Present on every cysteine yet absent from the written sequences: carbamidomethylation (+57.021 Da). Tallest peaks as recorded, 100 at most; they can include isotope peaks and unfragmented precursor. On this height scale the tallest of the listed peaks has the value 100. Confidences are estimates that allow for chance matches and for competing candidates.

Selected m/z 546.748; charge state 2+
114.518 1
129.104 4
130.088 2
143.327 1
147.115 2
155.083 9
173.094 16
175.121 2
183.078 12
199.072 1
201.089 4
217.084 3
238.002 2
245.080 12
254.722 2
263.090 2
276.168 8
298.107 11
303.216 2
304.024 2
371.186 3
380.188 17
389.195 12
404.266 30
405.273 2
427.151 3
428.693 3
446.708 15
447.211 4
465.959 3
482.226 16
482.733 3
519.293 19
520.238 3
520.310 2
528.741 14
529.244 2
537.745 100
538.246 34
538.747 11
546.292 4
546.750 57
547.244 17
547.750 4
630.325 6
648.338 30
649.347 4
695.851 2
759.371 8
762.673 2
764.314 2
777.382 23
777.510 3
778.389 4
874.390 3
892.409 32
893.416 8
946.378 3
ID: EADEEDTRK (firm, 99%)
Calculated monoisotopic mass: 1091.4731 Da
Backbone bonds with an ion: 8 of 8
Protein: Eukaryotic translation initiation factor 2 subunit 2 (EIF2S2, P20042)
Location: 55-63
Observed mass: 1091.481 Da
Order not fixed by the main ion series: none
Annotation:
- y1-H2O, 129.104
- y1-NH3, 130.088
- y1, 147.115
- a2, 173.094
- b2-H2O, 183.078
- internal DT-H2O, 199.072
- b2, 201.089
- internal DT, 217.084
- internal DE, 245.080
- b3-H2O, 298.107
- y2, 303.216
- y6-H2O++, 380.188
- y6++, 389.195
- y3, 404.266
- y3 iso1, 405.273
- b4-H2O, 427.151
- y7++, 446.708
- y7++ iso1, 447.211
- y8++, 482.226
- y4, 519.293
- p-H2O++, 537.745
- p-H2O++ iso1, 538.246
- p-H2O++ iso2, 538.747
- p++, 546.750
- y5-H2O, 630.325
- y5, 648.338
- y5 iso1, 649.347
- y6-H2O, 759.371
- y6, 777.382
- y6 iso1, 778.389
- y7-H2O, 874.390
- y7, 892.409
- y7 iso1, 893.416
- b8, 946.378

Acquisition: Species: Homo sapiens. Fragmented using HCD.